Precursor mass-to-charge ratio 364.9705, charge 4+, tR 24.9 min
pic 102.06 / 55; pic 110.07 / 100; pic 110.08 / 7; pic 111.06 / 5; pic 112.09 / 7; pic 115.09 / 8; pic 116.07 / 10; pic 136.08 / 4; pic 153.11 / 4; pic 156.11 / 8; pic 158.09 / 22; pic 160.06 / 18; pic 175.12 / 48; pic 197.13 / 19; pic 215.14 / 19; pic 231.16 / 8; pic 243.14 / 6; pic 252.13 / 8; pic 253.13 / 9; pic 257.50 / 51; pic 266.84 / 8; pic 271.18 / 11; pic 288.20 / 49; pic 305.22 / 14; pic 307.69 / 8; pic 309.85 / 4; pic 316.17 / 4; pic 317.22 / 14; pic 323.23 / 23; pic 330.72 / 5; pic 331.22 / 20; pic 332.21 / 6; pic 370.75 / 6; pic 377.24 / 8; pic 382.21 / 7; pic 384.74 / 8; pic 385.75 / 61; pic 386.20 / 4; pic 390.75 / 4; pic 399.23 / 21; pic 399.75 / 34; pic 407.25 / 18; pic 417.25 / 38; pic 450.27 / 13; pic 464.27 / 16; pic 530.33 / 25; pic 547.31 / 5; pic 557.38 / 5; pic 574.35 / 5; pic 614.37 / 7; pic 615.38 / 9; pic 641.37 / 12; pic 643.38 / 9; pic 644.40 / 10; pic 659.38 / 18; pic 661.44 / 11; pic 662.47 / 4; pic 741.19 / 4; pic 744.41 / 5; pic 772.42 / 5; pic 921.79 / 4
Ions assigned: y1 at 175.12, y2 at 288.20, y3 at 417.25, y4 at 530.33, y5 at 659.38, b1^2 at 231.16, b3 at 661.44, b3^2 at 331.22, b4^2 at 399.75, b4^3 at 266.84, b5^2 at 464.27, b5^3 at 309.85, y1-NH3 at 158.09, y2-NH3 at 271.18, y3-H2O at 399.23, y5-H2O at 641.37, b2-NH3 at 557.38, b4-H2O^2 at 390.75, int(EL-CO) at 215.14, int(EL) at 243.14, immonium E at 102.06, immonium H at 110.07, immonium R-NH3 at 112.09, cleaved tag at 305.22
Proposed sequence: [TMTpro]-RLSHELELR
Match confidence: almost certain
Not ruled out: n/a
Elemental formula: C57[13C]7H110N18[15N]2O18
Monoisotopic mass: 1455.8483 Da
Mass error: +3.2 ppm
Intensity explained: 58%
Backbone bonds with an ion: 7 of 8
Protein match: Spectrin beta chain (Sptbn2, Q68FG2)
Protein's organism: Mus musculus
Precursor neutral mass: 1455.853 Da
Stretches of unproven order: L2-S3

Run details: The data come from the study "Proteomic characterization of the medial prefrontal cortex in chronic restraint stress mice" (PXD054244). The origin of the sample is Mus musculus. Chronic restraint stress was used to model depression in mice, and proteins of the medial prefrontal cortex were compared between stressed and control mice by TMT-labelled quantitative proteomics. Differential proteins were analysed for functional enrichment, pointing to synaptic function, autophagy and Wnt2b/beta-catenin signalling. Conditions of this sample: material: medial prefrontal cortex. The protease here was trypsin. Measured on Orbitrap Fusion Lumos.